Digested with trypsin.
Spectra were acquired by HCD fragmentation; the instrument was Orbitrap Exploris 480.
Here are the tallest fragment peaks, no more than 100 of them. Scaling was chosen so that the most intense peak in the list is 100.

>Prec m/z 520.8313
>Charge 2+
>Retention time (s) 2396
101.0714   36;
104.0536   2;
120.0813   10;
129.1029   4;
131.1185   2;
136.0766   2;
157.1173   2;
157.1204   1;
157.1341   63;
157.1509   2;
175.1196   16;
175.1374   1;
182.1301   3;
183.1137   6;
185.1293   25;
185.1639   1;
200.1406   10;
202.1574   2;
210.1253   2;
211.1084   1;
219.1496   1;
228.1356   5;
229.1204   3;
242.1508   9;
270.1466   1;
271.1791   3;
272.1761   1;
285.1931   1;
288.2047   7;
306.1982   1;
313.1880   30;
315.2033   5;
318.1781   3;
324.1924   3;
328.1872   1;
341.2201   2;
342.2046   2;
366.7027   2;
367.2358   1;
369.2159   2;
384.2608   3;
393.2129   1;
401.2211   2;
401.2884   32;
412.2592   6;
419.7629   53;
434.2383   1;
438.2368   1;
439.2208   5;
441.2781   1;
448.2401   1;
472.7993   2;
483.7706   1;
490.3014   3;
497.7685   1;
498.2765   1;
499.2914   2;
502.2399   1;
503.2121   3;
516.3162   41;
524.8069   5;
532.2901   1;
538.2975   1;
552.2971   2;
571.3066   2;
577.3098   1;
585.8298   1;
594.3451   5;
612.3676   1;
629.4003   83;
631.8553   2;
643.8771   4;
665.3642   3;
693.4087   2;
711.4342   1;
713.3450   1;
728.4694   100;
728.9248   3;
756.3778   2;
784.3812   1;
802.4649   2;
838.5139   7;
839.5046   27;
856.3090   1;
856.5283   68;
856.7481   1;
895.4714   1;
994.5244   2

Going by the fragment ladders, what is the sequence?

Taking the precursor at m/z 520.8313 with its charge of 2+, we get a neutral mass of 1039.648 Da.

The y-ion series, read from the C-terminus, with a start of 19.018 (water plus a proton):
y1 175.1196: +156.1018 = R
y2 288.2047: +113.0851 = L/I
y3 401.2884: +113.0837 = L/I
y4 516.3162: +115.0278 = D
y5 629.4003: +113.0841 = L/I
y6 728.4694: +99.0691 = V
y7 856.5283: +128.0589 = Q
Interval from the last y ion to the full peptide (MH+): 184.13 = a gap that could be A + L/I

From the N-terminus, the b series, with one proton (1.007) as its origin:
b2 185.1293: +184.1220 = a gap that could be A + L/I
b3 313.1880: +128.0587 = Q
b4 412.2592: +99.0712 = V

Together the steps give [184.1220 Da]QVLDLLR, with each open stretch written as its mass. Each L may be isoleucine.

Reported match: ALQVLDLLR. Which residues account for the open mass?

184.1220: AL, 184.121 by calculation
Calculated mass 1039.639 Da; observed 1039.648 Da.

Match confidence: very strong
Peak assignments: 175.1196 y1 | 288.2047 y2 | 401.2884 y3 | 516.3162 y4 | 629.4003 y5 | 315.2033 y5++ | 728.4694 y6 | 856.5283 y7 | 185.1293 b2 | 313.1880 b3 | 412.2592 b4 | 271.1791 y2-NH3 | 384.2608 y3-NH3 | 499.2914 y4-NH3 | 612.3676 y5-NH3 | 306.1982 y5-H2O++ | 838.5139 y7-H2O | 839.5046 y7-NH3 | 419.7629 y7-H2O++ | 157.1341 a2 | 285.1931 a3 | 200.1406 internal-QV-CO | 228.1356 internal-QV | 229.1204 internal-LD | 242.1508 internal-LQ | 328.1872 internal-VLD | 341.2201 internal-LQV | 342.2046 internal-LDL | 101.0714 imm Q